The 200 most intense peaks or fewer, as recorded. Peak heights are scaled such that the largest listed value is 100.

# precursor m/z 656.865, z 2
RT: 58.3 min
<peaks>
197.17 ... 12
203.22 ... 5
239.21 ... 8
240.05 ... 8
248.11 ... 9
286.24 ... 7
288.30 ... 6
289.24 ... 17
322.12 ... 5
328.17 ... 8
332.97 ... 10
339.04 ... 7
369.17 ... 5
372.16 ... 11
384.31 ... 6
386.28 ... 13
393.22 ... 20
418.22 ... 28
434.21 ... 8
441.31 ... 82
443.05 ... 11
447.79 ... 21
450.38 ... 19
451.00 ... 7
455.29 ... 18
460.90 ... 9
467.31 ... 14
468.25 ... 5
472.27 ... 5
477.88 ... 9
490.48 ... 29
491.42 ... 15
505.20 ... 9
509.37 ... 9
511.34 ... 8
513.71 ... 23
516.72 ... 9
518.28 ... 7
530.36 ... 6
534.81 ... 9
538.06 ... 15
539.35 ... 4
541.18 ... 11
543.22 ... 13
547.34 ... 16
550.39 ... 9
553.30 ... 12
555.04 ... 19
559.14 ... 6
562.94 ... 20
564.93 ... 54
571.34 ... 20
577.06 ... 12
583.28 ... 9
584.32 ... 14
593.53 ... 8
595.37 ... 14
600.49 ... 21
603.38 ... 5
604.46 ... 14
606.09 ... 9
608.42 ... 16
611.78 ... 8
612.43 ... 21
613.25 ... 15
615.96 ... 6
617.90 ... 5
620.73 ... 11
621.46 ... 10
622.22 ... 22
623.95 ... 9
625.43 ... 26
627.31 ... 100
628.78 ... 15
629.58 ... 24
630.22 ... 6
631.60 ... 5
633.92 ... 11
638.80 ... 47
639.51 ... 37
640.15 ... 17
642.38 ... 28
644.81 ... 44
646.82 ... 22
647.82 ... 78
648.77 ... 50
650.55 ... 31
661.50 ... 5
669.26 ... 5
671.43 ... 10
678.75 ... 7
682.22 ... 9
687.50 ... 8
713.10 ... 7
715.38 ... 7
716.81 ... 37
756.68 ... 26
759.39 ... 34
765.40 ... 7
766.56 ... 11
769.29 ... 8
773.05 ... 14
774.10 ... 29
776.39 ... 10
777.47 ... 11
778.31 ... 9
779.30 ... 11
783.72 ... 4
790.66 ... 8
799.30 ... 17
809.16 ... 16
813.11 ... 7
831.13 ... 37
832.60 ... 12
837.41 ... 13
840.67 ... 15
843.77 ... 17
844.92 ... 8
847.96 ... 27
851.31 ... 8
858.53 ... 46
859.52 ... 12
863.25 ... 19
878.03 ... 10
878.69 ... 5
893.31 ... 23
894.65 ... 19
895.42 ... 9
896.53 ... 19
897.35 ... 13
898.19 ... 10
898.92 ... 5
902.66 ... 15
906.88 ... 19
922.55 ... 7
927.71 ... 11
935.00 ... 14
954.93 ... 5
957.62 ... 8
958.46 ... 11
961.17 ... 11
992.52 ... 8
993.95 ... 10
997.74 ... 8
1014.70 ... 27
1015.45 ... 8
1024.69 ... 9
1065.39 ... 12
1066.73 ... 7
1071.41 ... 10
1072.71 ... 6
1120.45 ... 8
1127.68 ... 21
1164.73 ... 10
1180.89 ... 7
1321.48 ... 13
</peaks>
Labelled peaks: 289.24 = y2, 418.22 = y3, 759.39 = y6, 858.53 = y7, 957.62 = y8, 1014.70 = y9, 1127.68 = y10, 455.29 = b5, 669.26 = b7, 1024.69 = b10, 765.40 = b8-17, 878.69 = b9-17, 328.17 = a4, 647.82 = prec-18^2, 859.52 = y7 isotope
Putative peptide: NAIGVVDLIENR (0.99)
Modified residues: none | Calculated mass: 1311.7147 Da | Explained intensity: 14% | Bond coverage: 8 of 11 | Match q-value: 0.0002 | Source protein: Argininosuccinate synthase (argG, A0A1H0N1J3) | Location: 253-264 | Order not fixed by the main ion series: N1-A2, N11-R12

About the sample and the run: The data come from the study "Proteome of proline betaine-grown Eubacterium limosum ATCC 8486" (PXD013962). The sample was prepared from Eubacterium limosum. Experimental condition: strain: ATCC 8486; material: cells; medium: defined medium with 50 mM proline betaine; treatment: growth substrate proline betaine. Protease for the digest: trypsin. Measurements were performed with Orbitrap Fusion as the instrument. MS2 resolution: low (0.5 m/z tolerance).